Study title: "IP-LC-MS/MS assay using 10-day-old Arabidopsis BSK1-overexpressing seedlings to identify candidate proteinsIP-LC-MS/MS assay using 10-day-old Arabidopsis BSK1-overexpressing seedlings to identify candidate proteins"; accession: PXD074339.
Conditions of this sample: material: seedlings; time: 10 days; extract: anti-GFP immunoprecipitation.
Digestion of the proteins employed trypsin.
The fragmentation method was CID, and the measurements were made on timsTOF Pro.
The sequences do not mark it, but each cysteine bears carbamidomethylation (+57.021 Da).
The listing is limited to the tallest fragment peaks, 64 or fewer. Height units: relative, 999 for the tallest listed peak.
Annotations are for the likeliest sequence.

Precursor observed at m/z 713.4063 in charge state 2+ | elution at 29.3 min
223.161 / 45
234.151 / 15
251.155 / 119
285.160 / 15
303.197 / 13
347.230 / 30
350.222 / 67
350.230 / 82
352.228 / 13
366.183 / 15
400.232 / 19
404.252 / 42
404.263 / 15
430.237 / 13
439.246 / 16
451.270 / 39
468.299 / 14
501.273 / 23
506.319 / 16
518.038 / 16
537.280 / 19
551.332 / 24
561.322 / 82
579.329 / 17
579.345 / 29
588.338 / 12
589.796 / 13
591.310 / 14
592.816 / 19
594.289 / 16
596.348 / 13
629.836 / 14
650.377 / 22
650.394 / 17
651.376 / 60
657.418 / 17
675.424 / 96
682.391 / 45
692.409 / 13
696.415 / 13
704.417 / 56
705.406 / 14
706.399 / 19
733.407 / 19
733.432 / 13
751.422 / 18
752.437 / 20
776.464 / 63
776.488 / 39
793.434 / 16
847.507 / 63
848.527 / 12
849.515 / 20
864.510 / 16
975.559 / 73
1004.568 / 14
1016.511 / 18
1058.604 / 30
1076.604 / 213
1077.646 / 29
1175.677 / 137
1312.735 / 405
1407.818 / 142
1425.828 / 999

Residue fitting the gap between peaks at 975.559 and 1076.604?
With a residue mass of 101.048, threonine (T) matches the gap of 101.045.

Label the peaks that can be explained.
{"y2": 234.151, "y3": 347.230, "y4": 404.252, "y7": 675.424, "y8": 776.464, "y9": 847.507, "y10": 975.559, "y11": 1076.604, "y12": 1175.677, "y12^2": 588.338, "y13": 1312.735, "b2": 251.155, "b3": 350.222, "b4": 451.270, "b5": 579.329, "b6": 650.377, "b7": 751.422, "b8": 864.510, "y11-18": 1058.604, "b5-18": 561.322, "b7-18": 733.407, "b10-18": 1004.568, "a2": 223.161, "a5": 551.332, "parent-18^2": 704.417, "parent": 1425.828}

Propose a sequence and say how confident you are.
IHVTQATLGTGLSK - secure, 99%

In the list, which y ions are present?
y2, y3, y4, y7, y8, y9, y10, y11, y12 and y13.

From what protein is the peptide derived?
Peptidyl-prolyl cis-trans isomerase FKBP53 (FKBP53, Q93ZG9), residues 25 to 38 (other genes whose proteins hold it: 2).

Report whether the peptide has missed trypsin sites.
Count: 0.